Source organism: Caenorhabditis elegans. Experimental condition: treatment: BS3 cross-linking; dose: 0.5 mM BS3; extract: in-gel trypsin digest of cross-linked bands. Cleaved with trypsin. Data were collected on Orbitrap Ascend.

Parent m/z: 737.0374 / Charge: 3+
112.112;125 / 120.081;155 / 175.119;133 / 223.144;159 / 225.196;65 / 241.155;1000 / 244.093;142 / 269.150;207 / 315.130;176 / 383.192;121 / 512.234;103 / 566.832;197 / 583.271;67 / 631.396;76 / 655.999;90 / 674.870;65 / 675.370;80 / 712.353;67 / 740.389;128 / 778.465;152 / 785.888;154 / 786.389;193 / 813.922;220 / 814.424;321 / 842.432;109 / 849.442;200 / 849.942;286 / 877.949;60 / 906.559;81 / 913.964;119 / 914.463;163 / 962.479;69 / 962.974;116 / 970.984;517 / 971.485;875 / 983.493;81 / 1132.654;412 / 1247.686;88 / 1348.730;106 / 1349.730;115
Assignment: (+26)-EINEAFMTDPEKFMLLVR
P(correct): 90%
PTMs: an acetaldehyde adduct on the N-terminus
Calculated mass: 2208.0959 Da
Precursor mass error: -2.5 ppm
Explained intensity: 85%
Backbone bonds with an ion: 12 of 17
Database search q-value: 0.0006
Protein: Zinc finger protein sdc-3 (sdc-3, P34706)
Location: 1822-1839
Protein's organism: Caenorhabditis elegans
Order taken from the database: E1-I2, P10-E11, M14-V17
Fragment assignments:
112.112;125 (unassigned) / 120.081;155 (immonium F) / 175.119;133 (y1) / 223.144;159 (unassigned) / 225.196;65 (unassigned) / 241.155;1000 (a2) / 244.093;142 (int NE) / 269.150;207 (b2) / 315.130;176 (int NEA) / 383.192;121 (b3) / 512.234;103 (b4) / 566.832;197 (y9 2+) / 583.271;67 (b5) / 631.396;76 (y5) / 655.999;90 (unassigned) / 674.870;65 (y11 2+) / 675.370;80 (y11 2+ isotope) / 712.353;67 (unassigned) / 740.389;128 (y12 2+) / 778.465;152 (y6) / 785.888;154 (unassigned) / 786.389;193 (unassigned) / 813.922;220 (y13 2+) / 814.424;321 (y13 2+ isotope) / 842.432;109 (unassigned) / 849.442;200 (y14 2+) / 849.942;286 (y14 2+ isotope) / 877.949;60 (unassigned) / 906.559;81 (y7) / 913.964;119 (y15 2+) / 914.463;163 (y15 2+ isotope) / 962.479;69 (y16-NH3 2+) / 962.974;116 (y16-NH3 2+ isotope) / 970.984;517 (y16 2+) / 971.485;875 (y16 2+ isotope) / 983.493;81 (unassigned) / 1132.654;412 (y9) / 1247.686;88 (y10) / 1348.730;106 (y11) / 1349.730;115 (y11 isotope)